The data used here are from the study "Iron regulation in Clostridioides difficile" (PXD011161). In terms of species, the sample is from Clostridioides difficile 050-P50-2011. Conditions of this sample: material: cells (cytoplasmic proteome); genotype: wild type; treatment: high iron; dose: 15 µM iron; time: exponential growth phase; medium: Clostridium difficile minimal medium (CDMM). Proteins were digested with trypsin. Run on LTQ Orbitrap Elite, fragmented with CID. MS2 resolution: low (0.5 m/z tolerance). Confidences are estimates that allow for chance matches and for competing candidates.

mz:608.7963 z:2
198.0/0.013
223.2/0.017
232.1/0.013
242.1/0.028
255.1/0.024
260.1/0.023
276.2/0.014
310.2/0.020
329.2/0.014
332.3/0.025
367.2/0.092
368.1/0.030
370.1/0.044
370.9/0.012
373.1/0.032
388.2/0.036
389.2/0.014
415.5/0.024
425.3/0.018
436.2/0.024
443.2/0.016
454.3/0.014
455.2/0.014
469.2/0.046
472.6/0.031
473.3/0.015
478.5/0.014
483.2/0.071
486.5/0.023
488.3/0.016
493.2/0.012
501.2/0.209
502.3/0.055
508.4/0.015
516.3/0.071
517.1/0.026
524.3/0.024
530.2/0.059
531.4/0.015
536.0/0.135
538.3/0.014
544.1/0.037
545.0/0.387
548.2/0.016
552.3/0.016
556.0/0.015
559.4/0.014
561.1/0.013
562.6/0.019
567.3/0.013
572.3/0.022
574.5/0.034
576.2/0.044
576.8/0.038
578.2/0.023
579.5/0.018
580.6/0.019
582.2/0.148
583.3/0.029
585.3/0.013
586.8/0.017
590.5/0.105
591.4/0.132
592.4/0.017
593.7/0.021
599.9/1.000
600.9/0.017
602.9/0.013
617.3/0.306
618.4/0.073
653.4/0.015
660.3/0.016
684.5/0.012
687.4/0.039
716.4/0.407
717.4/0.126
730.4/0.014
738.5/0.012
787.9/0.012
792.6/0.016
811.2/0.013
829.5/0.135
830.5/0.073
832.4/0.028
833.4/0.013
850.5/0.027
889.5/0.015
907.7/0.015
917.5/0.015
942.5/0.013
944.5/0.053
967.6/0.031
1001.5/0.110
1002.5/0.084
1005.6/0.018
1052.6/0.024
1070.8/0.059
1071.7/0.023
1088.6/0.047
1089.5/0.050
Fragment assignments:
255.1	b4-H2O
310.2	y2
367.2	y3
368.1	y3 isotope
370.1	b5-H2O
370.9	b5-H2O isotope
388.2	b5
389.2	b5 isotope
483.2	b6-H2O
501.2	b6
502.3	b6 isotope
530.2	y4
536.0	y10-H2O^2+
545.0	y10^2+
572.3	a7
582.2	b7-H2O
583.3	b7-H2O isotope
599.9	precursor-H2O^2+
617.3	y5
618.4	y5 isotope
687.4	b8
716.4	y6
717.4	y6 isotope
829.5	y7
830.5	y7 isotope
832.4	b9-H2O
833.4	b9-H2O isotope
850.5	b9
944.5	y8
1001.5	y9
1002.5	y9 isotope
1052.6	b11-H2O
1088.6	y10
Sequence: GASGDIVSYGYK
Est. probability: 99%
Backbone bonds with an ion: 9 of 11
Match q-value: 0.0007
Order not shown by the fragments: G1-A2, Y11-K12